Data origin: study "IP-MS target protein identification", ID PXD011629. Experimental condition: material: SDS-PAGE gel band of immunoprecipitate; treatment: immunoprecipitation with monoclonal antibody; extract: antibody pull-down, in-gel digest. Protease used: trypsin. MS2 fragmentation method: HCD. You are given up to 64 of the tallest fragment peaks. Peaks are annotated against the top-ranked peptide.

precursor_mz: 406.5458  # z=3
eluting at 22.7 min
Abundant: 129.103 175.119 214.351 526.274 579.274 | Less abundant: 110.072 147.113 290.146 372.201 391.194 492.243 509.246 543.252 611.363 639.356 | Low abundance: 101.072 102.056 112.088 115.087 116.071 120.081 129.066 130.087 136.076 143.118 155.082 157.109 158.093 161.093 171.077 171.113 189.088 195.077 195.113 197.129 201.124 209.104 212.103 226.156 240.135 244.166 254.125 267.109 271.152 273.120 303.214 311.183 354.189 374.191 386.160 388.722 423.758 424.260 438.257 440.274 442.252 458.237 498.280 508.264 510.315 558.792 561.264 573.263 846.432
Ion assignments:
- y(1)+ +R, 175.12
- y(2)+ +D, 290.15
- y(3)+ +T, 391.19
- y(4)+ +T, 492.24
- y(5)+ +S, 579.27
- y(8)+ +PGI, 846.43
- y(10)++ +NR, 558.79
- b(3)+ +TNR, 372.20
- b(5)+ +PG, 526.27
- b(6)+ +I, 639.36
- y(1)-H2O+, 157.11
- y(1)-NH3+, 158.09
- y(2)-NH3+, 273.12
- y(5)-H2O+, 561.26
- b(3)-H2O+, 354.19
- b(5)-H2O+, 508.26
- b(5)-NH3+, 509.25
- a(5)+, 498.28
- a(6)+, 611.36
- int. GI-CO, 143.12
- int. PG, 155.08
- int. ST-CO, 161.09
- int. ST-H2O, 171.08
- int. GI, 171.11
- int. ST, 189.09
- int. IS, 201.12
- int. NR, 271.15
- int. RPG, 311.18
- imm(R-NH3), 112.09
Rank 1: TNRPGISTTDR [high]
Mods: none
Molecular formula: C48H84N18O19
Bond coverage: 8 of 10
Precursor neutral mass: 1216.616 Da